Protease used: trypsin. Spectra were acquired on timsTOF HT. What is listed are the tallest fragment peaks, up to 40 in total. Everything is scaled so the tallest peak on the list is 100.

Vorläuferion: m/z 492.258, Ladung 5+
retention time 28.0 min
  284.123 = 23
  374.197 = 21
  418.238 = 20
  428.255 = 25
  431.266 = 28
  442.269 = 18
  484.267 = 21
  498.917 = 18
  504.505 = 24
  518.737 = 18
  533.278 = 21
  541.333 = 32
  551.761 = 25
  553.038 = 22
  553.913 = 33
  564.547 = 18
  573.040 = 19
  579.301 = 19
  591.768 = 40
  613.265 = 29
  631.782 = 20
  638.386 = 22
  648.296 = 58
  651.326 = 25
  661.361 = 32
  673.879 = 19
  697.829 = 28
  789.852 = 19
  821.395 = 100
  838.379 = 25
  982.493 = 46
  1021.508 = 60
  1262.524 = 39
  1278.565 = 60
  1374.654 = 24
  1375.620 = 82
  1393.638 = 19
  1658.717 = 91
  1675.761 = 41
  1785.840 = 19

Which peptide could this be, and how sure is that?
VSQLLIKPADPNC[Carbamidomethyl]TVC[Carbamidomethyl]KDDRK
Probability: 99%
Other candidates: none in contention

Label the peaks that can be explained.
284.123 = PAD internal; 418.238 = y3; 428.255 = b4; 442.269 = SQLL internal; 541.333 = b5; 648.296 = y10++; 661.361 = y5; 789.852 = y13++; 821.395 = y6; 838.379 = y14++; 1021.508 = y8; 1278.565 = y10-NH3; 1375.620 = y11-NH3; 1658.717 = y14-NH3; 1675.761 = y14; 1785.840 = y15-H2O